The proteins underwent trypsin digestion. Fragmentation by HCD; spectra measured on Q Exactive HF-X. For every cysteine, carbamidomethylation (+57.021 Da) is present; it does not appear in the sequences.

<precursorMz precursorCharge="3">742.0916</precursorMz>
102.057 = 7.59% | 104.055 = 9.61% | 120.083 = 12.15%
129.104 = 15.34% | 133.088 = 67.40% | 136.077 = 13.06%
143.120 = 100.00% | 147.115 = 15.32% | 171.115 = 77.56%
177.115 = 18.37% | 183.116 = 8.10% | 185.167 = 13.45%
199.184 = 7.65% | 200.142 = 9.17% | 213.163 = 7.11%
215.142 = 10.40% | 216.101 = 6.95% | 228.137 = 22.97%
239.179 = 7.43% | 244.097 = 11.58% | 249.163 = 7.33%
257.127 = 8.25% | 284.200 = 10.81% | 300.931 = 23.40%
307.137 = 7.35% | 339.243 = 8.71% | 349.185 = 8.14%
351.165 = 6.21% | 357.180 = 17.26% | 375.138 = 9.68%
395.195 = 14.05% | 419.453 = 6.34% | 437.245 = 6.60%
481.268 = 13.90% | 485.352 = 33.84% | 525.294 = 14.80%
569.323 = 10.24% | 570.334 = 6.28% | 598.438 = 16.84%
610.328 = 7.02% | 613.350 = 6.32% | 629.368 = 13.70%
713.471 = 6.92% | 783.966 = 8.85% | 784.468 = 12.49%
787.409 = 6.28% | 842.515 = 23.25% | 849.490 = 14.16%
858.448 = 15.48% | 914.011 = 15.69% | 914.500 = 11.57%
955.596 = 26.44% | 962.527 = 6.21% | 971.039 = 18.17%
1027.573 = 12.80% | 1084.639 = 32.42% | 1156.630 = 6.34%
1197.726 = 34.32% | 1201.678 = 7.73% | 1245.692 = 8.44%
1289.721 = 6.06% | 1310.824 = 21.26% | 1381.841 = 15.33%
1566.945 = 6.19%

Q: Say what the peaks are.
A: 147.115 is y1; 485.352 is y4; 598.438 is y5; 713.471 is y6; 842.515 is y7; 955.596 is y8; 1084.639 is y9; 1197.726 is y10; 1310.824 is y11; 1381.841 is y12; 1566.945 is y14; 783.966 is y14^2; 849.490 is y15^2; 914.011 is y16^2; 971.039 is y17^2; 1027.573 is y18^2; 171.115 is b2; 284.200 is b3; 129.104 is y1-18; 962.527 is y17-17^2; 143.120 is a2; 185.167 is int(VL-28); 200.142 is int(LN-28); 213.163 is int(VL); 216.101 is int(NE-28); 228.137 is int(LN); 244.097 is int(NE); 257.127 is int(NAA); 339.243 is int(PLK); 357.180 is int(LNE); 375.138 is int(NEM); 102.057 is imm E; 104.055 is imm M; 784.468 is y14^2 13C

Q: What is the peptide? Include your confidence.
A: {"AVLNEMNAALLEIEDLPLKK": "99%"}